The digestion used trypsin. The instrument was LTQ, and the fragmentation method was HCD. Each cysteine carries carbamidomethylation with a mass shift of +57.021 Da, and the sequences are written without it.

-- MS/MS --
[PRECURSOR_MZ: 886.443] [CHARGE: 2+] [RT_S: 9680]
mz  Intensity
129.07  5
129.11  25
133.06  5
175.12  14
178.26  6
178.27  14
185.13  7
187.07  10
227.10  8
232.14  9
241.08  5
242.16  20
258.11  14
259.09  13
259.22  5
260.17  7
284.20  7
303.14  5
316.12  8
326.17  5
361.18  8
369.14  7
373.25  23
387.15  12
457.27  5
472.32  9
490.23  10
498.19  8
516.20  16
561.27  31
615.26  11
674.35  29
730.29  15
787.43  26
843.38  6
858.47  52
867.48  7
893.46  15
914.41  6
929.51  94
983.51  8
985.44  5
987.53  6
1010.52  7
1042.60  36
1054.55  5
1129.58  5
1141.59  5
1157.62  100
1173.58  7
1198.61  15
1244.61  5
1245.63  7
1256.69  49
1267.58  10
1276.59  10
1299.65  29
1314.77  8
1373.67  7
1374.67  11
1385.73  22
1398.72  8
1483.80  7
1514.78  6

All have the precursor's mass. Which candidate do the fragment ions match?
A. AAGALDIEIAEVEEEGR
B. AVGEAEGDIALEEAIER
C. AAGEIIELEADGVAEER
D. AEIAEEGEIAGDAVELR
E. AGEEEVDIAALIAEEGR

Answer: E (AGEEEVDIAALIAEEGR). b and y ion matches: 5 for A, 1 for B, 1 for C, 2 for D and 23 for E.

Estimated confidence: 0.99
Labelled peaks: 129.07 -> b2 | 175.12 -> y1 | 185.13 -> int IA | 187.07 -> int GE | 232.14 -> y2 | 241.08 -> int EE-H2O | 258.11 -> b3 | 259.09 -> int EE | 316.12 -> int GEE | 361.18 -> y3 | 369.14 -> b4-H2O | 387.15 -> b4 | 490.23 -> y4 | 498.19 -> b5-H2O | 516.20 -> b5 | 561.27 -> y5 | 615.26 -> b6 | 674.35 -> y6 | 730.29 -> b7 | 787.43 -> y7 | 843.38 -> b8 | 858.47 -> y8 | 914.41 -> b9 | 929.51 -> y9 | 985.44 -> b10 | 1042.60 -> y10 | 1157.62 -> y11 | 1256.69 -> y12 | 1385.73 -> y13 | 1514.78 -> y14